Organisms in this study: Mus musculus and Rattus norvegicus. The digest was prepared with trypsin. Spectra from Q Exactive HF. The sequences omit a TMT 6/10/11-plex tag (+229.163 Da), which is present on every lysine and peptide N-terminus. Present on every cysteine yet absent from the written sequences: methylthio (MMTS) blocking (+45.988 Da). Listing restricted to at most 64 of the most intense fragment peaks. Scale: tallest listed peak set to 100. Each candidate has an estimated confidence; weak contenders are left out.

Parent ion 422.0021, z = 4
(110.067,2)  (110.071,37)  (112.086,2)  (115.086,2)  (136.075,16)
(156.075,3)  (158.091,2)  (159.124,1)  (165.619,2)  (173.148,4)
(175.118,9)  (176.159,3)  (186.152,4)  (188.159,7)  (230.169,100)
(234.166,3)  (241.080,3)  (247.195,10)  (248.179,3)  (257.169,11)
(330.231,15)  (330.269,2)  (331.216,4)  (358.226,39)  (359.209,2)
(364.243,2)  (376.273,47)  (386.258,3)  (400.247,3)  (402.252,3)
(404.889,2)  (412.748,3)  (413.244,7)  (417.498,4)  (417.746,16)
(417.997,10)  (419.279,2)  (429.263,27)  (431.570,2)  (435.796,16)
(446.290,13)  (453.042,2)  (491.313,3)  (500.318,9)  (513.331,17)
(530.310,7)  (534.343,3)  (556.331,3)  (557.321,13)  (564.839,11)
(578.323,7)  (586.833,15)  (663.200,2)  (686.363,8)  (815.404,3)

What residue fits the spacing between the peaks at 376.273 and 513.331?
Peak-to-peak difference 137.058; matches histidine (H), residue mass 137.059.

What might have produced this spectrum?
QAQEEKHK
Confidence in the match: secure, 99%

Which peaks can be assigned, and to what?
376.273: y1 +K
513.331: y2 +H
257.169: y2 2+
435.796: y3 2+ +K
500.318: y4 2+ +E
564.839: y5 2+ +E
358.226: b1 +Q
429.263: b2 +A
557.321: b3 +Q
686.363: b4 +E
815.404: b5 +E
586.833: b6 2+ +K
491.313: y4-H2O 2+
556.331: y5-NH3 2+
578.323: b6-NH3 2+
330.231: a1
417.498: precursor-H2O 4+
417.746: precursor-NH3 4+
110.071: H immonium
230.169: intact tag
417.997: precursor-NH3 4+ M+1